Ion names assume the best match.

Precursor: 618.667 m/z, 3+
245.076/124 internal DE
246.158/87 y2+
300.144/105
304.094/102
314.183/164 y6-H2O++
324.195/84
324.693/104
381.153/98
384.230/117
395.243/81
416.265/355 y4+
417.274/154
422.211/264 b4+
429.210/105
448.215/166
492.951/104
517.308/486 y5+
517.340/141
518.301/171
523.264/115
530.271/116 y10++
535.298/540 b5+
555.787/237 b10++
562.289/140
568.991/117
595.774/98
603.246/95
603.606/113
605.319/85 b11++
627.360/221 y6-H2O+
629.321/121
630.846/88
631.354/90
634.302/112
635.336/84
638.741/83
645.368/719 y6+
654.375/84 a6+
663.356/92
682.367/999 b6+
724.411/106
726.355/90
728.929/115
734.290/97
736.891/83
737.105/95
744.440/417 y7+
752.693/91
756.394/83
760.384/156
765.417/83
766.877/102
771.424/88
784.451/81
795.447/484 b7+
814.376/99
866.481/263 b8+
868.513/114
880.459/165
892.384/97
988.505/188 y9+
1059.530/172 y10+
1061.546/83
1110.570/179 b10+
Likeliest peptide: AHNVLFIADEVQTGIAR (very strong, 99%)
Formula: C82H132N24O25; Monoisotopic mass: 1852.9795 Da; Explained intensity: 57%; Bonds covered: 10 of 16; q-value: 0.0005; Source protein: ornithine aminotransferase (rocD, A0A076IMV9); Organism: Phocaeicola dorei; Precursor neutral mass: 1852.979 Da

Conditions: The sample was prepared from Phocaeicola dorei CL02T00C15. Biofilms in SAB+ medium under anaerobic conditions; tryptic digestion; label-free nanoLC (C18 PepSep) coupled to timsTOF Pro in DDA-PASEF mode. Experimental condition: strain: CL02T00C15; medium: SAB+ broth. Cleaved with trypsin. Measurements were performed with timsTOF Pro as the instrument.